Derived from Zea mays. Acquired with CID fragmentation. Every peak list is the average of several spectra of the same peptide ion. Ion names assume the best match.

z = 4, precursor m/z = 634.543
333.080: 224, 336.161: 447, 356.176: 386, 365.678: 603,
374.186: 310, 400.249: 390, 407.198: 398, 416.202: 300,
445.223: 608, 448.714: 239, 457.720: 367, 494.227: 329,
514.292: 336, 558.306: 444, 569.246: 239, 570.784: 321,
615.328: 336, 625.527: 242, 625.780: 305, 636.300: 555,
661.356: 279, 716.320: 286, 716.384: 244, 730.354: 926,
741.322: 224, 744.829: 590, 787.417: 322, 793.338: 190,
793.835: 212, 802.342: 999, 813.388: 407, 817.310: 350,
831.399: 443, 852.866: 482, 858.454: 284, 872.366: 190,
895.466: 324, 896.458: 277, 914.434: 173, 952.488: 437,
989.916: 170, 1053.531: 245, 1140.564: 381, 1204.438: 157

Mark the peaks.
{"y15++": 802.342, "b7": 730.354, "b4": 445.223, "b7++": 365.678, "y14++": 744.829, "y12++": 636.300, "y16++": 852.866, "b5": 558.306, "b8": 831.399, "y9": 952.488, "b8-H2O": 813.388, "b8-H2O++": 407.198, "y4": 400.249, "b3-H2O": 356.176, "y11": 1140.564, "b9-H2O++": 457.720, "b6": 615.328, "y5": 514.292, "y8": 895.466, "y11++": 570.784, "b3": 374.186, "b8++": 416.202, "y13++": 716.320, "y6": 661.356, "y8 isotope": 896.458, "y10": 1053.531, "int. N[+0.9840]GC[+57.0215]": 333.080, "y15-NH3++": 793.835, "y15-H2O++": 793.338, "b9-H2O": 914.434}

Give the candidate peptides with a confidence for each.
HVHALGDTTN[+0.9840]GC[+57.0215]MSTGPHFNPVGK
Conf.: very strong, 99%
Could also be: none close

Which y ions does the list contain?
y4, y5, y6, y8, y9, y10, y11, y12, y13, y14, y15 and y16.

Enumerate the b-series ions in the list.
b3, b4, b5, b6, b7 and b8.